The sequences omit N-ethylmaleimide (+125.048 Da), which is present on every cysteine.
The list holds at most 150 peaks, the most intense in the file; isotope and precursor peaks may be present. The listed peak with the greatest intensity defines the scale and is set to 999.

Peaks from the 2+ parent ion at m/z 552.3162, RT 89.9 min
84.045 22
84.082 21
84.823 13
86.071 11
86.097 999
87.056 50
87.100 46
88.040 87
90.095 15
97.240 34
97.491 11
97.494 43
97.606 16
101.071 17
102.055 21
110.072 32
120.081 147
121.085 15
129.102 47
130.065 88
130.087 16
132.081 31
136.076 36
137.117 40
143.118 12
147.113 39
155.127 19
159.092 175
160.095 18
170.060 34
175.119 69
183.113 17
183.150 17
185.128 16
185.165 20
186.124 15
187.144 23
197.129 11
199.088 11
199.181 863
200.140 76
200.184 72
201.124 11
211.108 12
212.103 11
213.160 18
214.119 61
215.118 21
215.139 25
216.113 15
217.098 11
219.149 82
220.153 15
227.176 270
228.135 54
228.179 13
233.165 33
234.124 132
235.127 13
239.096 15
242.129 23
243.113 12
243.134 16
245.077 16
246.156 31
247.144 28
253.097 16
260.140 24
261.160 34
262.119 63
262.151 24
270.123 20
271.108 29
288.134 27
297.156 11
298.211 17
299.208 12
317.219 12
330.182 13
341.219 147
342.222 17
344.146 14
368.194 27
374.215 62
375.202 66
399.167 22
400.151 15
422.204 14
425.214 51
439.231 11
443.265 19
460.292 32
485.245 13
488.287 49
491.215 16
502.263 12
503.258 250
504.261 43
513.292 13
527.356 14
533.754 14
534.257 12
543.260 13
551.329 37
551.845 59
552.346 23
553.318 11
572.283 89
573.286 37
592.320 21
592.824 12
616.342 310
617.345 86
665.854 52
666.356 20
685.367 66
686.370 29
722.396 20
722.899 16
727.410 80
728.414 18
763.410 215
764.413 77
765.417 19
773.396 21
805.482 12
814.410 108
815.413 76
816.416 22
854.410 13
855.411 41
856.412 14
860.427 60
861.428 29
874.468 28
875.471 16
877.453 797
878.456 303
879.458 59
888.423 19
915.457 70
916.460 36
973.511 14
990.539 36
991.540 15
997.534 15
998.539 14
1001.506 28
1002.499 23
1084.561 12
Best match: LINFIEQAR
Posterior probability: 0.99
Mods: none
Elemental formula: C50H82N14O14
Mass error: +3.9 ppm
From protein: Terminal uridylyltransferase Tailor (Tailor, Q9VI58)
Taxon: Drosophila melanogaster
Measured neutral mass: 1102.618 Da
Ions assigned:
| m/z | ion |
|---|---|
| 86.097 | L/I immonium |
| 199.181 | a2 |
| 877.453 | y7 |
| 616.342 | y5 |
| 878.456 | y7 iso1 |
| 227.176 | b2 |
| 503.258 | y4 |
| 763.410 | y6 |
| 341.219 | b3 |
| 120.081 | F immonium |
| 234.124 | int(NF-CO) |
| 617.345 | y5 iso1 |
| 764.413 | y6 iso1 |
| 200.140 | int(IN-CO) |
| 200.184 | a2 iso1 |
| 175.119 | y1 |
| 375.202 | int(INF) |
| 262.119 | int(NF) |
| 374.215 | y3 |
| 860.427 | y7-NH3 |
| 879.458 | y7 iso2 |
| 228.135 | int(IN) |
| 87.056 | N immonium |
| 488.287 | b4 |
| 87.100 | L/I immonium iso1 |
| 504.261 | y4 iso1 |
| 990.539 | y8 |
| 261.160 | int(FI) |
| 233.165 | int(FI-CO) |
| 460.292 | a4 |
| 246.156 | y2 |
| 861.428 | y7-NH3 iso1 |
| 215.139 | int(IE-CO) |
| 84.045 | E-H2O immonium |
| 102.055 | E immonium |
| 765.417 | y6 iso2 |
| 342.222 | b3 iso1 |
| 101.071 | Q immonium |
| 243.134 | int(IE) |
| 991.540 | y8 iso1 |
| 121.085 | F immonium iso1 |
| 973.511 | y8-NH3 |
| 235.127 | int(NF-CO) iso1 |
| 485.245 | y4-H2O |
| 228.179 | b2 iso1 |
| 439.231 | y7++ |
Likely also present: GGVIFVDEIPKNPSGK, 3+, precursor 552.97. Ions: y1 147.113, b3 214.119, y5 502.263, y7 727.410, y10 1084.561

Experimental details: Species: Drosophila melanogaster. Sample conditions: strain: S2R+; material: cells; silac mix: Hakai knockdown (heavy) vs lacZ control knockdown (light), forward. Proteins were digested with trypsin. Spectra were acquired by HCD fragmentation; the instrument was Q Exactive Plus.